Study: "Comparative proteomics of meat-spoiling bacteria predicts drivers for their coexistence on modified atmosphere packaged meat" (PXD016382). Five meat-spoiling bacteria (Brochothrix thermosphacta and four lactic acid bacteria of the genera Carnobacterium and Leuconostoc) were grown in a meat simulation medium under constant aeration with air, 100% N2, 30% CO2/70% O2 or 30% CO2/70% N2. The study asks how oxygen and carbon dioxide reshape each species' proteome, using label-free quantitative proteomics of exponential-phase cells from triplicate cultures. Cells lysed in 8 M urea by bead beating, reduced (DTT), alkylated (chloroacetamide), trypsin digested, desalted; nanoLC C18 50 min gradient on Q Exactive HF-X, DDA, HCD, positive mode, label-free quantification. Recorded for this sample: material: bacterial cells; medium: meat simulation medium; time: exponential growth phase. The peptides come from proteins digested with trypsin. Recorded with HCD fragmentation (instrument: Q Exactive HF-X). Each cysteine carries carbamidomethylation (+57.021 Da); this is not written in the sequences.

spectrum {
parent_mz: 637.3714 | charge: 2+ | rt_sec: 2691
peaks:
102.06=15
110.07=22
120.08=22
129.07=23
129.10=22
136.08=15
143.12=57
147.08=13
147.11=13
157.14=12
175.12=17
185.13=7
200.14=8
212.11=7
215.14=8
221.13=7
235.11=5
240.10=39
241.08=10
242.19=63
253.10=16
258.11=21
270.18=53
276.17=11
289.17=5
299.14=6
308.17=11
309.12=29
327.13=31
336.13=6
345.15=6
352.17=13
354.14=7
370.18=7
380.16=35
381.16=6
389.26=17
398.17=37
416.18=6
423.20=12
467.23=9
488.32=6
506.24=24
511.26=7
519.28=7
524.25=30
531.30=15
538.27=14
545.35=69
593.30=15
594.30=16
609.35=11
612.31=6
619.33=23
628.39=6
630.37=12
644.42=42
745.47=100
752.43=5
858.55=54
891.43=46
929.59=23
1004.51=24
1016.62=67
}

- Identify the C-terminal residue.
  That is arginine (R).

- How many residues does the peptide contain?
  The peptide is 12 residues long.

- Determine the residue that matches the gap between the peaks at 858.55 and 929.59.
  The separation is 71.04, consistent with alanine (A) at residue mass 71.04.

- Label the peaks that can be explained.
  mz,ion
102.06,a1
157.14,internal AL-CO
175.12,y1
185.13,internal AL
215.14,internal LT
240.10,b2-H2O
241.08,b2-NH3
258.11,b2
270.18,internal GVI
276.17,y2
327.13,b3-H2O
345.15,b3
389.26,y3
398.17,b4-H2O
416.18,b4
488.32,y4
511.26,b5-H2O
545.35,y5
612.31,b6-H2O
644.42,y6
745.47,y7
858.55,y8
929.59,y9
1016.62,y10

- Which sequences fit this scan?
  EQSALTVGVITR
Estimated probability: 0.99

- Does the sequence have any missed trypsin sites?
  None present.

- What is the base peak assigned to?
  At m/z 745.47: y7, corresponding to the last 7 residues (TVGVITR), charge 1+.

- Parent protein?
  Cell division protein FtsZ (ftsZ, A0AAW8R9A9, Carnobacterium divergens), residues 124 to 135; number of other genes with the same peptide: 1.